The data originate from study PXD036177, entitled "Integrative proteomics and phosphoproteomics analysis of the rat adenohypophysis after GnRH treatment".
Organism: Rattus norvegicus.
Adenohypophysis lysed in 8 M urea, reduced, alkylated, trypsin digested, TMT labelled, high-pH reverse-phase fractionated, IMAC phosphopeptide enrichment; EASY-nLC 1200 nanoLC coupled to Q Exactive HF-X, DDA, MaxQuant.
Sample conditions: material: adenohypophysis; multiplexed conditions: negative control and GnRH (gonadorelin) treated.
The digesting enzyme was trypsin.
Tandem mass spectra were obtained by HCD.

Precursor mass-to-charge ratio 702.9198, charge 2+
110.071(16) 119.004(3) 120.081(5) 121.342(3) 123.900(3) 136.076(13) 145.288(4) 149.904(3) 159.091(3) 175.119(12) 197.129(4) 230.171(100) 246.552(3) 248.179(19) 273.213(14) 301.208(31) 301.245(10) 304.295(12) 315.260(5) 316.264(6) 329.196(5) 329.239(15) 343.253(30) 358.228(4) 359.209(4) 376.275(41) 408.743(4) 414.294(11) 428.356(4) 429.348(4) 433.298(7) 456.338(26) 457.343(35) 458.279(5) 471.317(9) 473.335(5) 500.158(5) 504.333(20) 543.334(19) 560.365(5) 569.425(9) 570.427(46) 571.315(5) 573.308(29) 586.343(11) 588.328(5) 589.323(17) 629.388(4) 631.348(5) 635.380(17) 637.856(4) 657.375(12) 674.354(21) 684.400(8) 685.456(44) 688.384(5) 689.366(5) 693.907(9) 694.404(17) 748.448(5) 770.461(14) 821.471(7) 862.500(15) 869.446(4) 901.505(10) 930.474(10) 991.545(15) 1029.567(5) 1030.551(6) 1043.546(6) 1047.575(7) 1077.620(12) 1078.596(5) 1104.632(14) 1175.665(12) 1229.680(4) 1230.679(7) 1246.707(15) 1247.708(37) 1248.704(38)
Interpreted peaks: 376.275 [y1], 504.333 [y2], 635.380 [y3], 748.448 [y4], 862.500 [y5], 991.545 [y6], 1104.632 [y7], 301.208 [b1], 414.294 [b2], 543.334 [b3], 657.375 [b4], 770.461 [b5], 901.505 [b6], 1029.567 [b7], 273.213 [a1], 693.907 [precursor-H2O(2+)], 694.404 [precursor-NH3(2+)], 230.171 [cleaved tag]
Putative peptide: [TMT6plex]-AIENLMQK[TMT6plex]
Probability: 99%
PTMs: a TMT 6/10/11-plex tag on the N-terminus and a TMT 6/10/11-plex tag on K8
Molecular formula: C56[13C]8H111N13[15N]2O17S
Theoretical neutral mass: 1403.8212 Da
Share of listed intensity explained: 35%
Bonds covered: 7 of 7
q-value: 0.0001